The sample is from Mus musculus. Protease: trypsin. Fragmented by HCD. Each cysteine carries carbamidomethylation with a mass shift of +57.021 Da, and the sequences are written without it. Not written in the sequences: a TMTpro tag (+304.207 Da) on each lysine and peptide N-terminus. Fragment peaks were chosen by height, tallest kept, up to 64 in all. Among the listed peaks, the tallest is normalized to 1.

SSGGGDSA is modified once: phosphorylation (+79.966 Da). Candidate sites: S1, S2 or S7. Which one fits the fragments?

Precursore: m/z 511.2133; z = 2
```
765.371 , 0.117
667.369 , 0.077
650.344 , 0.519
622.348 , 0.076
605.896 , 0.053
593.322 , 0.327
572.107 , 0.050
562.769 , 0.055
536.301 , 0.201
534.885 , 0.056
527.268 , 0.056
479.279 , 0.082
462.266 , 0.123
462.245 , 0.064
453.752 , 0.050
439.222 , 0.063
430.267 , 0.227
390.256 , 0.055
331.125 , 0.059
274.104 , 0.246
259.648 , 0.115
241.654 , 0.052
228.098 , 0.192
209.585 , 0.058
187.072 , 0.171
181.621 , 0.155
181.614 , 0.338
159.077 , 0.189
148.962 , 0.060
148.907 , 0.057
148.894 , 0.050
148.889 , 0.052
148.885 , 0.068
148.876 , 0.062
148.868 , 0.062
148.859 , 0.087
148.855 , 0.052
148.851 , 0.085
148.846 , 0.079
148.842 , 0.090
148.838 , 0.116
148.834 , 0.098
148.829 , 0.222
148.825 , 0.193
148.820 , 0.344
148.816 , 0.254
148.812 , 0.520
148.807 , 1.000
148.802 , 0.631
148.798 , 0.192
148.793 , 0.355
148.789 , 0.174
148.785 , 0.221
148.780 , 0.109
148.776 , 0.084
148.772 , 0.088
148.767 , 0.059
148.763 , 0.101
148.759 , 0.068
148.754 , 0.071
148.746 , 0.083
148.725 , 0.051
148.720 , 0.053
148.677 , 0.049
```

The signal assigned to b3 at 536.301, b4 at 593.322 and b5 at 650.344 is compatible with S7 and not with S2. The modification must be on S7, not on S1, to fit b3 at 536.301, b4 at 593.322 and b5 at 650.344. SSGGGDS(ph)A, with S7 as the site.

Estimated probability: 0.99
Peak annotations: b2 = 479.279 | b3 = 536.301 | b4 = 593.322 | b5 = 650.344 | b6 = 765.371 | y2-H3PO4 = 159.077 | y3-H3PO4 = 274.104 | y4-H3PO4 = 331.125 | a5 = 622.348